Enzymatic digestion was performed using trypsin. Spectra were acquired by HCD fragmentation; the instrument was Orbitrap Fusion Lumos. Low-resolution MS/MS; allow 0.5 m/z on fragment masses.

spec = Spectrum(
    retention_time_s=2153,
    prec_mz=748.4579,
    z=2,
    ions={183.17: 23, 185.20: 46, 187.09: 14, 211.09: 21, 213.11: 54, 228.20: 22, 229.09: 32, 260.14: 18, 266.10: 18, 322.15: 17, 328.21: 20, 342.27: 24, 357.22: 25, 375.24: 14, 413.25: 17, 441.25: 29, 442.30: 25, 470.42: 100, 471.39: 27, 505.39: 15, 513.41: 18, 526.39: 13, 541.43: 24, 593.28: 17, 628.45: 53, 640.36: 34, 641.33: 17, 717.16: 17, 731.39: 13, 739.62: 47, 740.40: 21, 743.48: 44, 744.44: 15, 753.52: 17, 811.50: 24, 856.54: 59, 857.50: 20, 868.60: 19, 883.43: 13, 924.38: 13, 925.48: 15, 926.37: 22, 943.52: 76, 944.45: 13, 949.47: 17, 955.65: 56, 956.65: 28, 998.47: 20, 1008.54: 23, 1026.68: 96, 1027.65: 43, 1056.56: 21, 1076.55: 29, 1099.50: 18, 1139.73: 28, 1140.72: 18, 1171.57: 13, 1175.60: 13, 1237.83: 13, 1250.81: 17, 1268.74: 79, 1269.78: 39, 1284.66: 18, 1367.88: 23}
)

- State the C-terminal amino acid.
  It is lysine (K).

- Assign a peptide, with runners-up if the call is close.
  KVEIAVIDGTPLLK, 99%

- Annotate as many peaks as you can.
  260.14 is y2; 470.42 is y4; 628.45 is y6; 743.48 is y7; 856.54 is y8; 955.65 is y9; 1026.68 is y10; 1139.73 is y11; 1268.74 is y12; 1367.88 is y13; 228.20 is b2; 357.22 is b3; 541.43 is b5; 640.36 is b6; 753.52 is b7; 868.60 is b8; 925.48 is b9; 1250.81 is y12-H2O; 513.41 is a5; 739.62 is precursor-H2O++; 471.39 is y4 13C; 641.33 is b6 13C; 744.44 is y7 13C; 857.50 is y8 13C; 956.65 is y9 13C; 1027.65 is y10 13C; 1140.72 is y11 13C; 1269.78 is y12 13C

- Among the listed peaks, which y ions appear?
  y2, y4, y6, y7, y8, y9, y10, y11, y12 and y13.